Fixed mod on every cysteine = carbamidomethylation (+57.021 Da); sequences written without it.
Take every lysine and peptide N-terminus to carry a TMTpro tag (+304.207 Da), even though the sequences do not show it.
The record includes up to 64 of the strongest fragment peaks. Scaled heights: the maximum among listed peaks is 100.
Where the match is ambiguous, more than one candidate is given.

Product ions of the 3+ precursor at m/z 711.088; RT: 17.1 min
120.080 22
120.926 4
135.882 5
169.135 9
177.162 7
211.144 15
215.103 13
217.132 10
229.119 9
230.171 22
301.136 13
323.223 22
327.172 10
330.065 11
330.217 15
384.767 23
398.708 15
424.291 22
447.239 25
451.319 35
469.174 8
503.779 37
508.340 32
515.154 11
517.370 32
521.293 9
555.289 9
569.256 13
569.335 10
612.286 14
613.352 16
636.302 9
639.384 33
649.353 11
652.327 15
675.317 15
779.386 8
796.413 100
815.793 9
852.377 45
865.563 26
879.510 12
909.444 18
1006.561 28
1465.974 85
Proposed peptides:
1. TDQFPLFLIIMGK (99%)
Modified residues: only the fixed ones | Molecular formula: C89[13C]14H165N17[15N]4O24S | Calculated monoisotopic mass: 2130.2408 Da | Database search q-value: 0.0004 | Source protein: FAS-associated factor 1 (FAF1, Q9UNN5) | Location: 445-457 | Protein's organism: Homo sapiens | Neutral mass: 2130.242 Da | Residues the ladder does not order: T1-D2, P5-L6, F7-L8
Assignments:
ion	m/z
y1	451.319
y2	508.340
y3	639.384
y5	865.563
b2	521.293
b3	649.353
b4	796.413
b6	1006.561
b4-NH3	779.386
imm. F	120.080

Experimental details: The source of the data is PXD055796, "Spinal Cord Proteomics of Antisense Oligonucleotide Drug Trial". Derived from Homo sapiens. Sample conditions: run type: fraction series; material: spinal cord tissue; extract: high-pH reversed-phase peptide fraction; fraction: 58. Proteins were subjected to digestion with trypsin. For these measurements the instrument was Orbitrap Astral and fragmentation was done by HCD.